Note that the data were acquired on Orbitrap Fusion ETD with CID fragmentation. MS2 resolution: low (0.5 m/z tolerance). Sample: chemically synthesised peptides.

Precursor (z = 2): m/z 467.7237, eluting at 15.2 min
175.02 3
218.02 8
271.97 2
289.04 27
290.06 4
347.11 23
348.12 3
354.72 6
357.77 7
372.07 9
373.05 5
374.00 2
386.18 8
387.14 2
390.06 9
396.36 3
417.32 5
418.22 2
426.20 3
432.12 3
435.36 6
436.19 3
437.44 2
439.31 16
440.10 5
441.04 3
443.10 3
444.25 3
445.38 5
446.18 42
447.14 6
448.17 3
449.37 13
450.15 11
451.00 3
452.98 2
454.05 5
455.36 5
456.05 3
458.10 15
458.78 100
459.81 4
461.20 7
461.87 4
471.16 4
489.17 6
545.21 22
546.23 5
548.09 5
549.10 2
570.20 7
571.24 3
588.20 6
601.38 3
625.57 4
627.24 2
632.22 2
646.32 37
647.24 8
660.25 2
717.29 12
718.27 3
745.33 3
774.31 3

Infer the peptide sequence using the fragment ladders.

The precursor has m/z 467.7237 and charge 2+, which gives a neutral mass of 933.433 Da.

y series (read from the C-terminus; start 19.018, water plus a proton):
y1 175.02: +156.00 = R
y2 290.06: +115.04 = D
y3 347.11: +57.05 = G
y4 446.18: +99.07 = V
y5 545.21: +99.03 = V
y6 646.32: +101.11 = T
y7 717.29: +70.97 = A
y8 774.31: +57.02 = G
Remaining mass between the last y ion and MH+: 160.13 = C(+57.02)

The b ladder begins at 1.007 (a proton) and is read from the N-terminus:
b2 218.02: +217.01 = a gap that fits C(+57.02) + G (order open)
b3 289.04: +71.02 = A
b4 390.06: +101.02 = T
b5 489.17: +99.11 = V
b6 588.20: +99.03 = V
MH+ - H2O - last b ion: 328.23 = an unresolved gap

The assignment is C[Carbamidomethyl]GATVVGDR, and calculation gives its mass as 933.434 Da.

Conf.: confident, 99%
Peak identities:
y1: 175.02
b2: 218.02
b3: 289.04
y2: 290.06
y3: 347.11
b4-H2O: 372.07
b4: 390.06
y4: 446.18
y4+i: 447.14
prec-H2O^2: 458.78
b5-H2O: 471.16
b5: 489.17
y5: 545.21
y5+i: 546.23
b6-H2O: 570.20
b6-H2O+i: 571.24
b6: 588.20
b7-H2O: 627.24
y6: 646.32
y6+i: 647.24
y7: 717.29
y7+i: 718.27
y8: 774.31